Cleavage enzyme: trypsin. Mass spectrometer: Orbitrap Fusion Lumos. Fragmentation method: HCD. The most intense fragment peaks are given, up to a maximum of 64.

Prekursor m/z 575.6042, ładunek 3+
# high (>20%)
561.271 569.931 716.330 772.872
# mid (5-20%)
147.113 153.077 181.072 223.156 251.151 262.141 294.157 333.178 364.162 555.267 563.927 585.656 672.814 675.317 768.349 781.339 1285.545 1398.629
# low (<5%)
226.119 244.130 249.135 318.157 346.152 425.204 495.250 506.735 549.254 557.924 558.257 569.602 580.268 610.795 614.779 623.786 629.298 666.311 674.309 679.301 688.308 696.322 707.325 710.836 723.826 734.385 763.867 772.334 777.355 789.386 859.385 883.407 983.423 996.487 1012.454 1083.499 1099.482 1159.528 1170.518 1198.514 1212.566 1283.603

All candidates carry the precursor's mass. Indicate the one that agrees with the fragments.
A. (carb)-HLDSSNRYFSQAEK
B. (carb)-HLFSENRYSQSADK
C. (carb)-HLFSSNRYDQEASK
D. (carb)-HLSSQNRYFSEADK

Candidate D, (carb)-HLSSQNRYFSEADK. Looking at matched b and y ions, we get 5 for A, 8 for B, 6 for C and 12 for D.

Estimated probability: 85%
Peak annotations:
569.931 → precursor-NH3+++
716.330 → y12++
772.872 → y13++
672.814 → y11++
181.072 → b1
153.077 → a1
147.113 → y1
262.141 → y2
333.178 → y3
294.157 → b2
781.339 → b13-NH3++
688.308 → b11-NH3++
549.254 → y5
707.325 → y12-H2O++
763.867 → y13-H2O++
859.385 → y7
679.301 → y6-NH3
696.322 → y6
629.298 → y10++
580.268 → b9-NH3++
506.735 → b8-NH3++
1012.454 → b8-NH3
623.786 → b10-NH3++
723.826 → b12-NH3++
425.204 → b7-NH3++
244.130 → y2-H2O
1159.528 → b9-NH3
569.602 → precursor-H2O+++